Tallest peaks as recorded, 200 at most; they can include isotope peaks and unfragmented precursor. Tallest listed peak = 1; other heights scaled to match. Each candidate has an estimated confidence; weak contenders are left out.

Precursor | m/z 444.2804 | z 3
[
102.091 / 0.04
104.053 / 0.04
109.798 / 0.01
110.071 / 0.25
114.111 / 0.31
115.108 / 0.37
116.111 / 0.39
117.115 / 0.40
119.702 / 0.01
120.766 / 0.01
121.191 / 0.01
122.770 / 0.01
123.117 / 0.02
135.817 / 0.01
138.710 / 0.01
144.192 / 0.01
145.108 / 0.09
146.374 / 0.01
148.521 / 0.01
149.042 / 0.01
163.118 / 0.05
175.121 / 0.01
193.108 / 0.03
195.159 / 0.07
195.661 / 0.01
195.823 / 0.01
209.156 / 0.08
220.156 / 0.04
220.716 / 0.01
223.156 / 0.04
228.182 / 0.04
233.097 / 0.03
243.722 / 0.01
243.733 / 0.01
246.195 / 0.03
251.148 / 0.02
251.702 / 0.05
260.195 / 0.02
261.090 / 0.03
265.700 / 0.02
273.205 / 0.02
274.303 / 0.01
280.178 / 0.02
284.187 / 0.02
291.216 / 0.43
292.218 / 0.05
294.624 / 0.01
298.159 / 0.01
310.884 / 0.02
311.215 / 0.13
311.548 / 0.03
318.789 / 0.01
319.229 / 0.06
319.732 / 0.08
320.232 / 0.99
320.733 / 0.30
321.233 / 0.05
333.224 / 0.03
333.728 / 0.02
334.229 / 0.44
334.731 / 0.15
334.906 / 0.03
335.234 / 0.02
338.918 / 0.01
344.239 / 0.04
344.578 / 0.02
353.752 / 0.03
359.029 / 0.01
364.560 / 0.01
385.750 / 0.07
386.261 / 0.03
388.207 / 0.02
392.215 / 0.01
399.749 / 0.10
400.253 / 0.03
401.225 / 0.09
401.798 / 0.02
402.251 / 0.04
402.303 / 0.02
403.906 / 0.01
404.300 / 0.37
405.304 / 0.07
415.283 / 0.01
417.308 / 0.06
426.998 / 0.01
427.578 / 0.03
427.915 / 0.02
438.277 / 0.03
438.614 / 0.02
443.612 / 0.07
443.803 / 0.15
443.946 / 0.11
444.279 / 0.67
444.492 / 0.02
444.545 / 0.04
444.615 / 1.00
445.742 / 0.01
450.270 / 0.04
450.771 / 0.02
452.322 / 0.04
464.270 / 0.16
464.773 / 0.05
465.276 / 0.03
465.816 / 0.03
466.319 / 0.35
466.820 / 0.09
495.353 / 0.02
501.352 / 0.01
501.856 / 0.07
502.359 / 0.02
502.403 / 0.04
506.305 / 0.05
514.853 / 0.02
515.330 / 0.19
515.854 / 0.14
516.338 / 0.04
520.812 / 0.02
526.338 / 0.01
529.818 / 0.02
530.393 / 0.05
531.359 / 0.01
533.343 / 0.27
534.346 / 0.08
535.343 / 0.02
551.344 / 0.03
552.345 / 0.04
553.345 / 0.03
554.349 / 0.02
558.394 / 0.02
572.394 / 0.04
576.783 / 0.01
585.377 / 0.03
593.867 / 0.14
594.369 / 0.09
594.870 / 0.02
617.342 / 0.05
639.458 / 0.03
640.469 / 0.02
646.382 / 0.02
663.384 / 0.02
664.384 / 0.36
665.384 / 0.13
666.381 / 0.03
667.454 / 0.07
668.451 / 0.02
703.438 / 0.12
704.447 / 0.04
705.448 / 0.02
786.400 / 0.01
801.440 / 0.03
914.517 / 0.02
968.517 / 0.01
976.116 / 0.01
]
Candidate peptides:
1. [iTRAQ4plex]-K[iTRAQ4plex]LHMELK[iTRAQ4plex] - 99%
Mods: an iTRAQ 4-plex tag on the N-terminus, an iTRAQ 4-plex tag on K1 and an iTRAQ 4-plex tag on K7
Theoretical neutral mass: 1329.8168 Da
Explained intensity: 59%
Bonds covered: 6 of 6
Protein: Rho-associated protein kinase 2 (ROCK2, O75116)
Taxon: Homo sapiens
Measured neutral mass: 1329.819 Da
Peaks accounted for: imm. M = 104.053, imm. H = 110.071, reporter = 114.111, reporter = 115.108, reporter = 116.111, reporter = 117.115, cleaved tag = 145.108, b1^2 = 209.156, int. LH-CO = 223.156, int. ME-CO = 233.097, int. LH = 251.148, int. ME = 261.090, b2^2 = 265.700, y1-H2O = 273.205, y1 = 291.216, y1 M+1 = 292.218, b3^2 = 334.229, b3^2 M+1 = 334.731, b3^2 M+2 = 335.234, b4^2 = 399.749, b4^2 M+1 = 400.253, y5^2 = 401.225, y2 = 404.300, y2 M+1 = 405.304, b1 = 417.308, p-H2O^3 = 438.277, p-H2O^3 M+1 = 438.614, p^3 = 444.279, p^3 M+1 = 444.615, b5^2 = 464.270, b5^2 M+1 = 464.773, b5^2 M+2 = 465.276, y3-H2O = 515.330, y3-H2O M+1 = 516.338, b6^2 = 520.812, b2 = 530.393, y3 = 533.343, y3 M+1 = 534.346, a3 = 639.458, y4 = 664.384, y4 M+1 = 665.384, b3 = 667.454, y5 = 801.440

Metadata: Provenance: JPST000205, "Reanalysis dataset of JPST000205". This sample is of Homo sapiens origin. Conditions of this sample: strain: HCT116; material: cells; health: colorectal cancer; itraq mix: metastatic clone (116, 117) vs non-metastatic parent clone (114, 115). The proteins were cleaved with trypsin. MS used: LTQ Orbitrap Velos.